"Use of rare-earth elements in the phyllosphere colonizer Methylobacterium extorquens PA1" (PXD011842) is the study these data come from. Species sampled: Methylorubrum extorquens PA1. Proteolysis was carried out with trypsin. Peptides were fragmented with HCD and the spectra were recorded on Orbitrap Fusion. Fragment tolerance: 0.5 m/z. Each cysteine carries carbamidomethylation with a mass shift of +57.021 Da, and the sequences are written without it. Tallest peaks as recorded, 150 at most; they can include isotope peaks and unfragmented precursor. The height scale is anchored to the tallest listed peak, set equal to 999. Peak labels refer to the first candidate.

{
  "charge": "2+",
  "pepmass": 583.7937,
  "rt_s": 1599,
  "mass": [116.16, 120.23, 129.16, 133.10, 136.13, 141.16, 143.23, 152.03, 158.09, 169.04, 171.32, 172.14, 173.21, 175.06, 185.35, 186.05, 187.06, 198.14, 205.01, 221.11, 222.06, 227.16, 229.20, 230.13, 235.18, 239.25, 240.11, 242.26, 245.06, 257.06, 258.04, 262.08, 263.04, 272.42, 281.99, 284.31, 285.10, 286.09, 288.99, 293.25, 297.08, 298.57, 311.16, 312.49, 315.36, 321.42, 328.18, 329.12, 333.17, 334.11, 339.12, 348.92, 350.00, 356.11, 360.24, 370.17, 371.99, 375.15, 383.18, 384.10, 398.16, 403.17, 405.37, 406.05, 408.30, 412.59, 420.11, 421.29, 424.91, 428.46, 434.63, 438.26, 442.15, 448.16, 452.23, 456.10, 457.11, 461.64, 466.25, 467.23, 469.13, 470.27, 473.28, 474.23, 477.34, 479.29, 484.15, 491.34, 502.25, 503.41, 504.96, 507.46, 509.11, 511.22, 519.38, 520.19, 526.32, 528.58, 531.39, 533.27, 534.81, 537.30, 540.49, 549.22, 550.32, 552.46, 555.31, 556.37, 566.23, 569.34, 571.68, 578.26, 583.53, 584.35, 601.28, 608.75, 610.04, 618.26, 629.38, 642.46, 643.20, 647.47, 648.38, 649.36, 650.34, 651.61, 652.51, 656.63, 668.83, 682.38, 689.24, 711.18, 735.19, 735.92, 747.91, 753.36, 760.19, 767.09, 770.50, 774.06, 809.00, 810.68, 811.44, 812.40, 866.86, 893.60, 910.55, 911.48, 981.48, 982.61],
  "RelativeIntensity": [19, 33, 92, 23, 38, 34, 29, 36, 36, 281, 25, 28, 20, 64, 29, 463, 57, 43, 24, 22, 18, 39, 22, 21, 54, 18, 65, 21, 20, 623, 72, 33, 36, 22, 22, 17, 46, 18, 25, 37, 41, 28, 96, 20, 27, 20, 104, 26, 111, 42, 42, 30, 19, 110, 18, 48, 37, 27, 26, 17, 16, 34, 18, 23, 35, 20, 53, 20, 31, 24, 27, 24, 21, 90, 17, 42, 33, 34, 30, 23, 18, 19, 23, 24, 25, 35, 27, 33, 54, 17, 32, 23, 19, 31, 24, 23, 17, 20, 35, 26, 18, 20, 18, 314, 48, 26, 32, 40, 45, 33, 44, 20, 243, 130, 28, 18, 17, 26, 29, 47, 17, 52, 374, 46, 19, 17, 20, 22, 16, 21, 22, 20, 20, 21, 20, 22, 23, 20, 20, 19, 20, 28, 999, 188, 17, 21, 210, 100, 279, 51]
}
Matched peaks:
175.06,y1 +R
262.08,y2 +S
333.17,y3 +A
448.16,y4 +D
549.22,y5 +T
648.38,y6 +V
811.44,y7 +Y
910.55,y8 +V
981.48,y9 +A
186.05,b2 +GQ
257.06,b3 +A
356.11,b4 +V
618.26,b6 +YV
245.06,y2-NH3
169.04,b2-NH3
240.11,b3-NH3
339.12,b4-NH3
601.28,b6-NH3
328.18,a4
136.13,immonium Y
550.32,y5 isotope
649.36,y6 isotope
812.40,y7 isotope
911.48,y8 isotope
982.61,y9 isotope
Proposed peptide: GQAVYVTDASR
Confidence in the match: 99%
Competing matches: none found
Molecular formula: C49H79N15O18; Precursor mass error: +0.1 ppm; Bond coverage: 9 of 10; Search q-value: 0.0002; Precursor neutral mass: 1165.573 Da; Order not shown by the fragments: G1-Q2